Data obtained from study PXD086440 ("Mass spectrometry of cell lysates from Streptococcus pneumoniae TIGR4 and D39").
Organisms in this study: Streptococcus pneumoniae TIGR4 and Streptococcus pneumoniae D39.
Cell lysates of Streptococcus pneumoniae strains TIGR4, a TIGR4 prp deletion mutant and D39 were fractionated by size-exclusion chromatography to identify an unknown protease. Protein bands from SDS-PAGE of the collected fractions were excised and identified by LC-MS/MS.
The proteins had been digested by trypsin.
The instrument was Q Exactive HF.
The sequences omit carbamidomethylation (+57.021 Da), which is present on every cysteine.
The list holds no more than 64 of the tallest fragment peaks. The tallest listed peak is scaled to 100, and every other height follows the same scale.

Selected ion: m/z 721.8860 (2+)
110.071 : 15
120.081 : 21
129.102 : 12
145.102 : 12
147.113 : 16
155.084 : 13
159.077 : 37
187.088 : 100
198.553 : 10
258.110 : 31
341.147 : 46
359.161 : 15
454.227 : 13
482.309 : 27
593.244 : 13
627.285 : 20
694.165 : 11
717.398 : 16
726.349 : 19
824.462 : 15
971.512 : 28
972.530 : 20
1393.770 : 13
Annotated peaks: 110.071 is Imm-H | 120.081 is Imm-F | 129.102 is y1-18 | 147.113 is y1 | 159.077 is a2 | 258.110 is b3 | 341.147 is b4-18 | 359.161 is b4 | 454.227 is b5-18 | 482.309 is y4 | 824.462 is y7 | 971.512 is y8
ID: DAATIFENVHVVK [0.99]
Modified residues: none | Calculated monoisotopic mass: 1441.7565 Da | Mass error: +0.6 ppm | Bond coverage: 6 of 12 | Order not shown by the fragments: D1-A3, E7-V9, H10-V12